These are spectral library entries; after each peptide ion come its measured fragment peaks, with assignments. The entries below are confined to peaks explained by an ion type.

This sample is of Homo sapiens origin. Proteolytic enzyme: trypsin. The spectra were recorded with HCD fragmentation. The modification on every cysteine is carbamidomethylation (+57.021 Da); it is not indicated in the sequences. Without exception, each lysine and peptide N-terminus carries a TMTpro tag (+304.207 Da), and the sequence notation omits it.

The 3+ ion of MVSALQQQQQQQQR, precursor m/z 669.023
(158.092, 5) (y1-NH3)
(175.118, 27) (y1)
(242.149, 7) (LQ internal)
(257.124, 19) (QQ internal)
(286.150, 7) (y2-NH3)
(303.177, 18) (y2)
(305.215, 7) (whole tag)
(385.181, 7) (QQQ internal)
(408.260, 4) (a1)
(414.207, 5) (y3-NH3)
(431.235, 19) (y3)
(436.255, 30) (b1)
(535.323, 25) (b2)
(542.266, 7) (y4-NH3)
(559.292, 20) (y4)
(604.344, 31) (b3-H2O)
(622.354, 44) (b3)
(665.396, 15) (a4)
(675.381, 18) (b4-H2O)
(687.350, 25) (y5)
(693.391, 100) (b4)
(778.480, 4) (a5)
(798.384, 11) (y6-NH3)
(806.475, 35) (b5)
(815.408, 29) (y6)
(926.442, 12) (y7-NH3)
(934.533, 14) (b6)
(943.466, 24) (y7)
(1054.501, 12) (y8-NH3)
(1055.499, 13) (y8-NH3 iso1)
(1071.524, 17) (y8)
(1072.527, 18) (y8 iso1)
(1182.559, 6) (y9-NH3)
(1183.558, 7) (y9-NH3 iso1)
(1199.582, 5) (y9)
Probability: 0.99